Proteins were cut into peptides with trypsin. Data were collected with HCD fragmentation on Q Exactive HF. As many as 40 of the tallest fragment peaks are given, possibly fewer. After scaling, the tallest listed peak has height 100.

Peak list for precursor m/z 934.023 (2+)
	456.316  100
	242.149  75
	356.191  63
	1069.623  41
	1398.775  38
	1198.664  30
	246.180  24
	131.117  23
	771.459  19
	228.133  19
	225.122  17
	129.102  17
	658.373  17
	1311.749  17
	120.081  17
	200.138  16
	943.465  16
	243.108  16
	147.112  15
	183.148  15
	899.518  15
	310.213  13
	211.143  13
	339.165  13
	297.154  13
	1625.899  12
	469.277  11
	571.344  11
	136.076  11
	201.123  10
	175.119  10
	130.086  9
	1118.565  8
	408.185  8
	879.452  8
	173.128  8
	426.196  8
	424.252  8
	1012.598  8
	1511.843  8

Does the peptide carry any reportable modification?
None.

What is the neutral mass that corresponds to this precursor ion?
Taking the proton mass 1.00728 off the m/z and then multiplying by 2 gives 1866.031 Da.

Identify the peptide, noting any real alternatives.
LQNLSLEGLQLSDPIVK
Assignment confidence: almost certain

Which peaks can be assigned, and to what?
147.112 is y1; 246.180 is y2; 456.316 is y4; 571.344 is y5; 658.373 is y6; 771.459 is y7; 899.518 is y8; 1012.598 is y9; 1069.623 is y10; 1198.664 is y11; 1311.749 is y12; 1398.775 is y13; 1625.899 is y15; 242.149 is b2; 356.191 is b3; 469.277 is b4; 129.102 is y1-H2O; 130.086 is y1-NH3; 225.122 is b2-NH3; 339.165 is b3-NH3; 173.128 is internal LS-CO; 183.148 is internal PI-CO; 200.138 is internal NL-CO; 201.123 is internal LS; 211.143 is internal PI; 228.133 is internal NL; 243.108 is internal QN; 310.213 is internal PIV